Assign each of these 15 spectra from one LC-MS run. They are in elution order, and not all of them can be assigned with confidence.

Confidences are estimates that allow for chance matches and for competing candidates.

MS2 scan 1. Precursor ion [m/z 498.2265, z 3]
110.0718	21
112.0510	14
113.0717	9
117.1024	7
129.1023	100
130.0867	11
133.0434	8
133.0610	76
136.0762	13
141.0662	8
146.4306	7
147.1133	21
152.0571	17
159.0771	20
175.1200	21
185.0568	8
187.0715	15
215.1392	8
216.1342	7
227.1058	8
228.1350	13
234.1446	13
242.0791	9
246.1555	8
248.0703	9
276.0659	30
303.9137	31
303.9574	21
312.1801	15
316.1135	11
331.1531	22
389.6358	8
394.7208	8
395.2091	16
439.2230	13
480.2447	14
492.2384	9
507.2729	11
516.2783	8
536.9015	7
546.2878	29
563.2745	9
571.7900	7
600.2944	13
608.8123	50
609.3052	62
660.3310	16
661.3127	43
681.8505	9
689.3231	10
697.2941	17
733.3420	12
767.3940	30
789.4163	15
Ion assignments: 147.1133 [y1+ +K], 234.1446 [y2+ +S], 546.2878 [y6+], 661.3127 [y7+ +N(+0.98)], 789.4163 [y8+ +K], 395.2091 [y8++], 516.2783 [y10++ +EL], 609.3052 [y12++ +GE], 689.3231 [y13++ +C(+57.02)], 276.0659 [b2+ +DC(+57.02)], 129.1023 [y1-H2O+], 130.0867 [y1-NH3+], 216.1342 [y2-H2O+], 507.2729 [y10-H2O++], 571.7900 [y11-H2O++], 600.2944 [y12-H2O++], 248.0703 [a2+], 316.1135 [int. GEE], 133.0434 [C(cam) immonium]
Interpretation: DC(+57.02)GEELKN(+0.98)GPSASK - confident
Mods: carbamidomethylation on C2 and deamidation on N8 | Bond coverage: 8 of 13

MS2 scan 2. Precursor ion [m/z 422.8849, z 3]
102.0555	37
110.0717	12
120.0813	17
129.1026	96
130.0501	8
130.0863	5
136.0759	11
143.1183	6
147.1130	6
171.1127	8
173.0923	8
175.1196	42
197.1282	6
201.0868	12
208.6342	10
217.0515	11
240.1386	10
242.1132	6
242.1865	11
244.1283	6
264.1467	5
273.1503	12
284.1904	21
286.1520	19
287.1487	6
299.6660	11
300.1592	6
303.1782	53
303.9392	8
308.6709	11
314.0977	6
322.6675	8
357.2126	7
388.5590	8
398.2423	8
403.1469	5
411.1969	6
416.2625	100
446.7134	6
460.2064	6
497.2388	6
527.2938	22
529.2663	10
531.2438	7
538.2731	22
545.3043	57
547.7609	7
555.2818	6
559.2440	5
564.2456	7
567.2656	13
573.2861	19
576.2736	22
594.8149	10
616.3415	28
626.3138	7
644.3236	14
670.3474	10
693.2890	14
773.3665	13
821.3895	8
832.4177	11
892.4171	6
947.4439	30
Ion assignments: 147.1130 [y1+ +K], 821.3895 [y8+], 411.1969 [y8++], 242.1865 [b2+ +KL], 357.2126 [b3+ +D], 273.1503 [b5++ +ST], 616.3415 [b6+ +A], 308.6709 [b6++], 129.1026 [y1-H2O+], 130.0863 [y1-NH3+], 264.1467 [b5-H2O++], 299.6660 [b6-H2O++], 300.1592 [b6-NH3++]
Interpretation: KLDSTAGM(+15.99)PNSK with an M+2 precursor - unlikely; else KLDSTAGMP(+15.99)NSK with an M+2 precursor - unlikely
Localization is not certain.

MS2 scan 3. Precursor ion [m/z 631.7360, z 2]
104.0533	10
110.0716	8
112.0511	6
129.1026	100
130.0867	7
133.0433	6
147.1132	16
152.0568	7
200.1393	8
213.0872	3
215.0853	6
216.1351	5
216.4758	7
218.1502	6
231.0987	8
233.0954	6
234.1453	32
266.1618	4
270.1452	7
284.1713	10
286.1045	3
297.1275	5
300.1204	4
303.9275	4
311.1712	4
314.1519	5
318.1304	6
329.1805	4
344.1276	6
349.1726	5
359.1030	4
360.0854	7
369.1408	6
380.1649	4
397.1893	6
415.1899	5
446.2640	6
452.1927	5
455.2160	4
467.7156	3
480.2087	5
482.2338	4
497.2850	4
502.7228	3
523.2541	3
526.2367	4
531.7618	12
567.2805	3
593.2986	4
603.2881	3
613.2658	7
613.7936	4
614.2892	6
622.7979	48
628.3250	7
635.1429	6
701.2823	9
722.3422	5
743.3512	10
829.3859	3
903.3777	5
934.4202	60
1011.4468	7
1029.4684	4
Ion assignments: 147.1132 [y1+ +K], 284.1713 [y2+ +H], 497.2850 [y4+ +NV], 628.3250 [y5+ +M], 743.3512 [y6+ +D], 903.3777 [y7+ +C(+57.02)], 452.1927 [y7++], 502.7228 [y8++ +T], 360.0854 [b3+ +C(+39.99)DT], 635.1429 [b5+ +C(+57.02)D], 129.1026 [y1-H2O+], 130.0867 [y1-NH3+], 266.1618 [y2-H2O+], 104.0533 [M immonium], 110.0716 [H immonium], 133.0433 [C(cam) immonium]
Interpretation: C(+39.99)DTC(+57.02)DMNVHK - likely

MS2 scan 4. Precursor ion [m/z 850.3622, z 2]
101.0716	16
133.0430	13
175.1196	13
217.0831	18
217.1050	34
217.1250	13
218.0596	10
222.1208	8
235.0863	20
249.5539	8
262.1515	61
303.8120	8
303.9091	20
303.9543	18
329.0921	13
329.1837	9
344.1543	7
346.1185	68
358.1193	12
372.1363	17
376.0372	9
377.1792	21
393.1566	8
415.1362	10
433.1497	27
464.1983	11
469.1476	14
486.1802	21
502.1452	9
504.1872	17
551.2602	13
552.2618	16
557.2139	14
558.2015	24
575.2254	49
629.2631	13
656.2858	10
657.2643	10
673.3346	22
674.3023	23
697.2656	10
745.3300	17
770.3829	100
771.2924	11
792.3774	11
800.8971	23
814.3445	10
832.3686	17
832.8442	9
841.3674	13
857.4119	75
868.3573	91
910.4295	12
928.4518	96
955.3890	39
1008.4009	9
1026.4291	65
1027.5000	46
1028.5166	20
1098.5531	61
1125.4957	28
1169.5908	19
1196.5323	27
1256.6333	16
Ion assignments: 175.1196 [y1+ +R], 262.1515 [y2+ +S], 377.1792 [y3+ +D], 657.2643 [y5+ +S(+79.97)I], 868.3573 [y8+ +PGG], 955.3890 [y9+ +S], 1026.4291 [y10+ +A], 1125.4957 [y11+ +V], 1196.5323 [y12+ +A], 218.0596 [b2+ +C(+57.02)G], 346.1185 [b3+ +Q], 433.1497 [b4+ +S], 504.1872 [b5+ +A], 575.2254 [b6+ +A], 745.3300 [b8+ +VA], 832.3686 [b9+ +S], 673.3346 [y7-H3PO4+], 770.3829 [y8-H3PO4+], 857.4119 [y9-H3PO4+], 928.4518 [y10-H3PO4+], 1098.5531 [y12-H3PO4+], 1169.5908 [y13-H3PO4+], 1256.6333 [y14-H3PO4+], 329.0921 [b3-NH3+], 415.1362 [b4-H2O+], 486.1802 [b5-H2O+], 557.2139 [b6-H2O+], 558.2015 [b6-NH3+], 656.2858 [b7-H2O+], 814.3445 [b9-H2O+], 133.0430 [a1+], 329.1837 [int. SAAV], 344.1543 [int. GQSA], 101.0716 [Q immonium]
Interpretation: C(+57.02)GQSAAVASPGGS(+79.97)IDSR - probable
Mods: carbamidomethylation on C1 and phosphorylation on S13 | Bond coverage: 12 of 16 | Protein: Filamin-A (Flna, Q8BTM8)

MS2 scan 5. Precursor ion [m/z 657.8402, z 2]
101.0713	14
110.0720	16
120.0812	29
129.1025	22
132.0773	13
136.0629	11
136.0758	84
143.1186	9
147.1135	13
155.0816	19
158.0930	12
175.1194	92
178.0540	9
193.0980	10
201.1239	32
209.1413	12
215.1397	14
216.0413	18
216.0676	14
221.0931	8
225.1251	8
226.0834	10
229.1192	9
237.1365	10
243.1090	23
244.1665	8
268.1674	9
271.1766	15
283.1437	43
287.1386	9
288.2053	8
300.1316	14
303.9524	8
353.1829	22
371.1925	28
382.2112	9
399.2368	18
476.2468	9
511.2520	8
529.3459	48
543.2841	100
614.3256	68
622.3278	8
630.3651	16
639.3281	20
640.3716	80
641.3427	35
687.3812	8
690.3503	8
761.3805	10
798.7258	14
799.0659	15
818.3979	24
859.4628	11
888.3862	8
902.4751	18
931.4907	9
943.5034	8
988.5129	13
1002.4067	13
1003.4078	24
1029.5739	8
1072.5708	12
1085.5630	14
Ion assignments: no assignments
Interpretation: unassigned

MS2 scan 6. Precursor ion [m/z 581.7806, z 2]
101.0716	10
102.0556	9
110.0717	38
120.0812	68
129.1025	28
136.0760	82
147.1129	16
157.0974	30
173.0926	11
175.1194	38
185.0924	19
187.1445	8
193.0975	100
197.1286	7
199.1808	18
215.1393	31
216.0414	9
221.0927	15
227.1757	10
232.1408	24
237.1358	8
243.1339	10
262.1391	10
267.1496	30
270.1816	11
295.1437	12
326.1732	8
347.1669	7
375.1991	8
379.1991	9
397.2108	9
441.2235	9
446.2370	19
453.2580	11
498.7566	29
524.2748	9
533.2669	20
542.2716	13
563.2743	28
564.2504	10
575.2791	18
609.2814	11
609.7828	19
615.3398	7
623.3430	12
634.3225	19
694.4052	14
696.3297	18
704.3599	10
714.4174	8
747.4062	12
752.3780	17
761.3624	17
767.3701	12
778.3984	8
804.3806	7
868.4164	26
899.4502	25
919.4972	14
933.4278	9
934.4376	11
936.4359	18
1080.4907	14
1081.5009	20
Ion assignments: 175.1194 [y1+ +R], 232.1408 [y2+ +G], 347.1669 [y3+ +N(+0.98)], 446.2370 [y4+ +V], 533.2669 [y5+ +S], 696.3297 [y6+ +Y], 767.3701 [y7+ +A], 868.4164 [y8+ +T], 295.1437 [b2+ +FF], 267.1496 [a2+], 120.0812 [F immonium], 136.0760 [Y immonium]
Interpretation: FFTAYSVN(+0.98)GR - confident
Mods: deamidation on N8 | Bond coverage: 8 of 9

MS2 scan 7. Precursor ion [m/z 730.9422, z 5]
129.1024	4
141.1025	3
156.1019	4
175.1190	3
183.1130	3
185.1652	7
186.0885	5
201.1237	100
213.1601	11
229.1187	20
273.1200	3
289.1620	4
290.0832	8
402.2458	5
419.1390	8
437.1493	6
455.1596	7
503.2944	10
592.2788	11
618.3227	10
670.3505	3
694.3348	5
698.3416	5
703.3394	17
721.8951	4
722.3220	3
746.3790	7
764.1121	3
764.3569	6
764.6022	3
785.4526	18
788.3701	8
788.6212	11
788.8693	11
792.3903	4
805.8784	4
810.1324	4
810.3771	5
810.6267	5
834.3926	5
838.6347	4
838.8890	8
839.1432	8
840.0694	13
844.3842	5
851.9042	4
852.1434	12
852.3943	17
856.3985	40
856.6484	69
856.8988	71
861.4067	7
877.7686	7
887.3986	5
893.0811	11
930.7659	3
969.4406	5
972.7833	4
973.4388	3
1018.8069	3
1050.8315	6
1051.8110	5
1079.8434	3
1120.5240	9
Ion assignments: 175.1190 [y1+ +R], 289.1620 [y2+ +N], 402.2458 [y3+ +I], 503.2944 [y4+ +T], 618.3227 [y5+ +D], 746.3790 [y6+ +Q], 861.4067 [y7+ +D], 1120.5240 [y19++], 972.7833 [y24+++], 1050.8315 [y26+++ +PH], 1079.8434 [y27+++ +S], 229.1187 [b2+ +DI], 893.0811 [b23+++], 930.7659 [b24+++ +I], 844.3842 [y7-NH3+], 887.3986 [y15-NH3++], 201.1237 [a2+], 273.1200 [int. ANS]
Interpretation: DIANSPHELYRN(+0.98)NYATMRPDSTEIDQDTINR - possible; else DIAN(+0.98)SPHELYRNNYATMRPDSTEIDQDTINR - unlikely; else DIANSPHELYRNN(+0.98)YATMRPDSTEIDQDTINR - unlikely; else DIANSPHELYRNNYATMRPDSTEIDQDTINR with an M+1 precursor - unlikely
Protein: Collagen alpha-2(VI) chain (Col6a2, Q02788)

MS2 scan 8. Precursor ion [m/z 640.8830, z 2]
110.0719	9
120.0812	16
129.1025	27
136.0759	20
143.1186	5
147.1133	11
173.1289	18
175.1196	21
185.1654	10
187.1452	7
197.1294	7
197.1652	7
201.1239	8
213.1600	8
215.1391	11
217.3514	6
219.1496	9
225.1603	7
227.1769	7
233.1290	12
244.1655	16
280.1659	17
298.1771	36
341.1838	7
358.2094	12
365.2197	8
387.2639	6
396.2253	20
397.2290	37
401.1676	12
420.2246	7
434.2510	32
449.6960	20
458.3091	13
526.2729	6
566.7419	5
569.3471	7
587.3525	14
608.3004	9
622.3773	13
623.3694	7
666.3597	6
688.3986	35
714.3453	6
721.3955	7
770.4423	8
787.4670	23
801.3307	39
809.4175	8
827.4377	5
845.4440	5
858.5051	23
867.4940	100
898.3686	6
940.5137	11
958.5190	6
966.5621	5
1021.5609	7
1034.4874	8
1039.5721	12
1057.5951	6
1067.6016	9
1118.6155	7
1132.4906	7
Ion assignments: no assignments
Interpretation: no confident match

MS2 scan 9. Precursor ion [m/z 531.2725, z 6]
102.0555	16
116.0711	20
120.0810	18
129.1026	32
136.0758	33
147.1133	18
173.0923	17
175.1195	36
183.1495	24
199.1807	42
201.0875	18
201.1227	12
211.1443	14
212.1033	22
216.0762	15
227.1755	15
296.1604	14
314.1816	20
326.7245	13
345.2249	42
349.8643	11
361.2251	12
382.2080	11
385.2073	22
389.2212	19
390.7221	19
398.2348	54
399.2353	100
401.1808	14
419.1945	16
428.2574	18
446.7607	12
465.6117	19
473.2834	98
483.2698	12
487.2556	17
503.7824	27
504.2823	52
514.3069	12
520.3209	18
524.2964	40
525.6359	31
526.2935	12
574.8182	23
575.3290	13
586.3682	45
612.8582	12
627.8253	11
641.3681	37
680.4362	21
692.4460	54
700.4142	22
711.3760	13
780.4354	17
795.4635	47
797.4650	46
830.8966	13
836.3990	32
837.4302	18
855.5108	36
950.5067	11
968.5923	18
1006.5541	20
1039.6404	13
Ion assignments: no assignments
Interpretation: unidentified

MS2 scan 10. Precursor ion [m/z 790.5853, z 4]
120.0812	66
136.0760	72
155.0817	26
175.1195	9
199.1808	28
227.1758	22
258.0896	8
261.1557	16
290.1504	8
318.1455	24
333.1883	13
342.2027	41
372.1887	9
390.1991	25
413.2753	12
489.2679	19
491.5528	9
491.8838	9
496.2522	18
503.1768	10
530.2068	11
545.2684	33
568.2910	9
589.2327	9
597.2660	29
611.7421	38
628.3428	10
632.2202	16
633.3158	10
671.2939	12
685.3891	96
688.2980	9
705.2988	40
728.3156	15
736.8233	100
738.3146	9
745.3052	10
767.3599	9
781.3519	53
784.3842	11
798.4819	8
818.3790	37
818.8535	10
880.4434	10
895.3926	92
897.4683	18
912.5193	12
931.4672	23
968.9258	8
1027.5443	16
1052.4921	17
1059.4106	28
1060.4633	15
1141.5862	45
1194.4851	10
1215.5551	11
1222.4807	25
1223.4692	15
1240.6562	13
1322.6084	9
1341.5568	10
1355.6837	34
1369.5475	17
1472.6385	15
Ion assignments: 175.1195 [y1+ +R], 496.2522 [y4+ +GTY], 633.3158 [y5+ +H], 1052.4921 [y9+], 1215.5551 [y10+ +Y], 688.2980 [y11++ +C(+57.02)], 1472.6385 [y12+ +P], 736.8233 [y12++], 491.5528 [y12+++], 895.3926 [y15++ +PGY], 597.2660 [y15+++], 968.9258 [y16++ +F], 568.2910 [b4+], 728.3156 [b5+ +C(+57.02)], 1059.4106 [b8+ +C(+57.02)GN], 530.2068 [b8++], 1222.4807 [b9+ +Y], 611.7421 [b9++], 1369.5475 [b10+ +F], 1194.4851 [a9+], 1341.5568 [a10+], 155.0817 [int. PG], 258.0896 [int. PC(+57.02)], 318.1455 [int. PGY], 120.0812 [F immonium], 136.0760 [Y immonium], 491.8838 [y12+++ isotope]
Interpretation: TRYFC(+57.02)C(+57.02)GNYFPGYPC(+57.02)YGTNFHGTYR with an M+1 precursor - confident
Mods: carbamidomethylation on C5, carbamidomethylation on C6 and carbamidomethylation on C15 | Bond coverage: 12 of 24 | Protein: Keratin-associated protein 7-1 (Krtap7-1, Q9D3I6)

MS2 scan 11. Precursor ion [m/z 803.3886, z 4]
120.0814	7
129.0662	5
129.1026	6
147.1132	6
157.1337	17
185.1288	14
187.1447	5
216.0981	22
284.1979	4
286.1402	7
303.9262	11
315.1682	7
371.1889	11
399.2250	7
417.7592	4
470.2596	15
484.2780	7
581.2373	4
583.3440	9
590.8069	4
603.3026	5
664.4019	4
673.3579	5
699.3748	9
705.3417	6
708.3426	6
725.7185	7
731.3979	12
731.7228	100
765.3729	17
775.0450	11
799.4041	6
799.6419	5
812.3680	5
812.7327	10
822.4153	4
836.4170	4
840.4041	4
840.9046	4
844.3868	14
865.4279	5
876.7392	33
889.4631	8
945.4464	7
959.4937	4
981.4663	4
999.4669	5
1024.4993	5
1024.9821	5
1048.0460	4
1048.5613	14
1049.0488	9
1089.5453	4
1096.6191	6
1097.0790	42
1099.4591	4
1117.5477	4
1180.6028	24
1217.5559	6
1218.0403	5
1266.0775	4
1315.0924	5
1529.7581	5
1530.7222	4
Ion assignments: 147.1132 [y1+ +K], 1117.5477 [y8+], 1529.7581 [y12+], 765.3729 [y12++], 865.4279 [y14++ +SL], 945.4464 [y15++ +C(+57.02)], 1024.4993 [y17++ +SA], 1217.5559 [y20++ +PC(+57.02)E], 1266.0775 [y21++ +P], 844.3868 [y21+++], 876.7392 [y22+++ +P], 185.1288 [b2+ +AI], 284.1979 [b3+ +V], 399.2250 [b4+ +D], 470.2596 [b5+ +A], 583.3440 [b6+ +L], 129.1026 [y1-H2O+], 708.3426 [y11-NH3++], 157.1337 [a2+], 286.1402 [int. VDA], 581.2373 [int. PPPC(+57.02)E], 120.0814 [F immonium]
Interpretation: AIVDALPPPC(+57.02)ESAC(+57.02)SLPTDVDKWFHQQ(+0.98)K - possible; else AIVDALPPPC(+57.02)ESAC(+57.02)SLPTDVDKWFHQ(+0.98)QK - possible
Localization is not certain.
Protein: Inorganic pyrophosphatase (Ppa1, Q9D819)

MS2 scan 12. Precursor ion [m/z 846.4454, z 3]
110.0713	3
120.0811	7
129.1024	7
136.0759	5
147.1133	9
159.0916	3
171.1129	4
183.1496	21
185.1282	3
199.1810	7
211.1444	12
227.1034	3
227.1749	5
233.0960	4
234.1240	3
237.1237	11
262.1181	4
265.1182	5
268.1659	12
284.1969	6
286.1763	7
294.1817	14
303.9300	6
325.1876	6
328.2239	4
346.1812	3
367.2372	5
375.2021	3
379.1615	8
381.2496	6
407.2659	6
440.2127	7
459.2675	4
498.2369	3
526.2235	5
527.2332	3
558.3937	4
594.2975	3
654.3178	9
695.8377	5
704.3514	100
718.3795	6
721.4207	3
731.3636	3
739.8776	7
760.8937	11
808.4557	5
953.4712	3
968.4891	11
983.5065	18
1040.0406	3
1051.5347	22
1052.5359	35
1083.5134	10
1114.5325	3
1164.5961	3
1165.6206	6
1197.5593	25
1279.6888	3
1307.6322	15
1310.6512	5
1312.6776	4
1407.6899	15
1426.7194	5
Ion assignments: 147.1133 [y1+ +K], 558.3937 [y5+], 1279.6888 [y12+], 983.5065 [y19++], 1040.0406 [y20++ +L], 227.1749 [b2+ +II], 328.2239 [b3+ +T], 459.2675 [b4+ +M], 129.1024 [y1-H2O+], 199.1810 [a2+], 136.0759 [Y immonium]
Interpretation: IITMLPSSMNAVEVYSGAN(+0.98)GILKK - possible

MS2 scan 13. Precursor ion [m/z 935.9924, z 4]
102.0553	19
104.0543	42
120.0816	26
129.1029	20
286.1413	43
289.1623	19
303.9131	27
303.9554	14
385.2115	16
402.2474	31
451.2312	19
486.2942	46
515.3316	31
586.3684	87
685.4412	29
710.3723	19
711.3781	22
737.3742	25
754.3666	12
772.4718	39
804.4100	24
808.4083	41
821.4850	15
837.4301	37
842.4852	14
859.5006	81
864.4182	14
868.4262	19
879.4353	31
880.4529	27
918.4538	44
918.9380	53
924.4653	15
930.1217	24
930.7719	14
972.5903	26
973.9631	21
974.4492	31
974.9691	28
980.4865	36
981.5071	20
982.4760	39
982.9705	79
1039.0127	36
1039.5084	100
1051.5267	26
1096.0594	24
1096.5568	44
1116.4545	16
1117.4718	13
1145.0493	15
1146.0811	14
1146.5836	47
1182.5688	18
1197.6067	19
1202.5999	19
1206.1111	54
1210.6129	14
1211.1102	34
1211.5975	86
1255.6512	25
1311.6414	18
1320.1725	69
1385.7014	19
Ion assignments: no assignments
Interpretation: none found

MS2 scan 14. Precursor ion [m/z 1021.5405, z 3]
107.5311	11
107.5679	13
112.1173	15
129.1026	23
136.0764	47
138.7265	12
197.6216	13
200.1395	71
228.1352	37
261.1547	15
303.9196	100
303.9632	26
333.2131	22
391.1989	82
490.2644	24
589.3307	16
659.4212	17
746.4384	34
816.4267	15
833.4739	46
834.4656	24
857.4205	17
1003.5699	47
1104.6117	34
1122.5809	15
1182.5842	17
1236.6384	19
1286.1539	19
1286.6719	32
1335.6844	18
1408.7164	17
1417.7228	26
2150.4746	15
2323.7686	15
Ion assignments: 333.2131 [y3+ +SVK], 659.4212 [y6+ +VNL], 746.4384 [y7+ +S], 833.4739 [y8+ +S], 1003.5699 [y10+ +GL], 1104.6117 [y11+ +T], 1236.6384 [y23++], 1286.1539 [y24++ +V], 1335.6844 [y25++ +V], 228.1352 [b2+ +NL], 391.1989 [b3+ +Y], 490.2644 [b4+ +V], 589.3307 [b5+ +V], 1182.5842 [b10+], 129.1026 [y1-H2O+], 1408.7164 [y26-NH3++], 200.1395 [a2+], 136.0764 [Y immonium]
Interpretation: NLYVVTEAYEVSKDTMLTGLSSVNLSVK with an M+2 precursor - probable
Mods: none | Bond coverage: 11 of 27 | Protein: Gasdermin-C2 (Gsdmc2, Q2KHK6)

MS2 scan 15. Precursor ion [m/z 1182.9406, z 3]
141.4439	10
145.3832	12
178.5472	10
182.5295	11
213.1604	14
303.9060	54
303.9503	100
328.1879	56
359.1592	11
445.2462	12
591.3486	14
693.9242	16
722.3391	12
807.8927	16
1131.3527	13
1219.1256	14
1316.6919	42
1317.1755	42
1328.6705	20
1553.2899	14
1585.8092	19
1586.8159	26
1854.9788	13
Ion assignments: 591.3486 [y5+], 1328.6705 [y12+], 1585.8092 [y15+ +GSI], 1316.6919 [y24++], 213.1604 [b2+ +VL], 328.1879 [b3+ +D], 445.2462 [int. PVFT], 1586.8159 [y15+ isotope]
Interpretation: VLDINDNEPVFTQEVFVGSIEELSAAHTLVMK with an M+2 precursor - possible

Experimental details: The material is from Mus musculus. Sample details: genotype: wild type; health: healthy. The digesting enzyme was trypsin. The fragmentation method was HCD, and the measurements were made on Q Exactive HF-X.